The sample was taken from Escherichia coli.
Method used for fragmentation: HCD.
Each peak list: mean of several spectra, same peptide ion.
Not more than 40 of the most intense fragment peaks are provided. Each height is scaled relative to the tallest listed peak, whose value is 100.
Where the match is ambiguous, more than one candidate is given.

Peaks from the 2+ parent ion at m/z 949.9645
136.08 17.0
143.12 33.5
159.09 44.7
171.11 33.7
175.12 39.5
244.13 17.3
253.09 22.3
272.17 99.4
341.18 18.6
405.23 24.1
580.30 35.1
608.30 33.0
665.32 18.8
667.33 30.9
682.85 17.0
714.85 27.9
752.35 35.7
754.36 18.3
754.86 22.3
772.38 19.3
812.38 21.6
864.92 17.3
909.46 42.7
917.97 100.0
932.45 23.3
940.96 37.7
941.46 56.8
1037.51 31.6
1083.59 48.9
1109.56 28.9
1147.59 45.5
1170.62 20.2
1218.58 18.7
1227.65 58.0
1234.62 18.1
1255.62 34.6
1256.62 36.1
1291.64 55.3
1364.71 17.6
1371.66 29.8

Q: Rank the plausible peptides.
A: GIWNHGSPLFM(+15.99)EIEPR [confident]

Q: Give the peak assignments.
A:
mz,ion
143.12,a2+
159.09,W immonium
171.11,b2+
175.12,y1+
272.17,y2+
580.30,a5+
608.30,b5+
665.32,b6+
682.85,y12-CH4SO++
714.85,y12++
752.35,b7+
772.38,y6-H2O+
864.92,y14++
917.97,prec-CH4SO++
940.96,prec-H2O++
941.46,prec-NH3++
1083.59,y9-CH4SO+
1109.56,b10+
1147.59,y9+
1170.62,y10-CH4SO+
1227.65,y11-CH4SO+
1234.62,y10+
1291.64,y11+
1364.71,y12-CH4SO+

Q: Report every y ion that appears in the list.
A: y1, y2, y9, y10, y11, y12 and y14.